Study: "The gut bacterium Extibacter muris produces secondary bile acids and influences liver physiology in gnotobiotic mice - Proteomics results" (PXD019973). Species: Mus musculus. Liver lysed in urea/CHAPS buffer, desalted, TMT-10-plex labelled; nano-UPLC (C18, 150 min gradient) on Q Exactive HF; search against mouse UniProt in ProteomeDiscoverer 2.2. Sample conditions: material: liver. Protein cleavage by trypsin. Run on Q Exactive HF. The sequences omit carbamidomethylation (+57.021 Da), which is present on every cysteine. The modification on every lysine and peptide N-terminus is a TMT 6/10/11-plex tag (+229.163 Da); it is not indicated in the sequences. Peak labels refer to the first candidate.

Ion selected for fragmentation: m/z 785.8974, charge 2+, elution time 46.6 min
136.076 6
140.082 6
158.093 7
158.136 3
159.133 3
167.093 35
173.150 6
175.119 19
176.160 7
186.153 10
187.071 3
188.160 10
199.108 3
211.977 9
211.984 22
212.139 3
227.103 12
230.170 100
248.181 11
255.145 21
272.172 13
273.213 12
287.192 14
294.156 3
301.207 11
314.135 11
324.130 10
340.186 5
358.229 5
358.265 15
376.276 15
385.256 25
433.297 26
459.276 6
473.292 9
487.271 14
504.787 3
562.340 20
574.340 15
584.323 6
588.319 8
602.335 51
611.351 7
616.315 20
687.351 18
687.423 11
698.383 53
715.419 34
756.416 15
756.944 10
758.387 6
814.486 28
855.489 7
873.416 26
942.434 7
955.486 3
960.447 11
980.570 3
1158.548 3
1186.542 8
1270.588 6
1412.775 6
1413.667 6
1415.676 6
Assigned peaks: 158.093 is y(1)-NH3+ | 175.119 is y(1)+ | 230.170 is whole tag | 255.145 is y(2)-NH3+ | 272.172 is y(2)+ | 273.213 is a(1)+ | 301.207 is b(1)+ | 314.135 is SPE internal | 340.186 is PEL internal | 358.229 is b(2)+ | 385.256 is y(3)+ | 459.276 is a(3)+ | 487.271 is b(3)+ | 588.319 is a(4)+ | 611.351 is y(5)+ | 616.315 is b(4)+ | 687.351 is b(5)+ | 698.383 is y(6)+ | 758.387 is b(6)+ | 873.416 is b(7)+ | 942.434 is b(8)-H2O+ | 955.486 is y(9)+ | 960.447 is b(8)+ | 1158.548 is a(10)+ | 1186.542 is b(10)+ | 1270.588 is y(12)+
First choice: AGEEAADSPELPR (confidence 99%)
Theoretical neutral mass: 1569.7838 Da | Precursor mass error: -2.2 ppm | Cleavages seen: 11 of 12 | Protein's organism: Mus musculus | Precursor neutral mass: 1569.780 Da | Order not shown by the fragments: P9-E10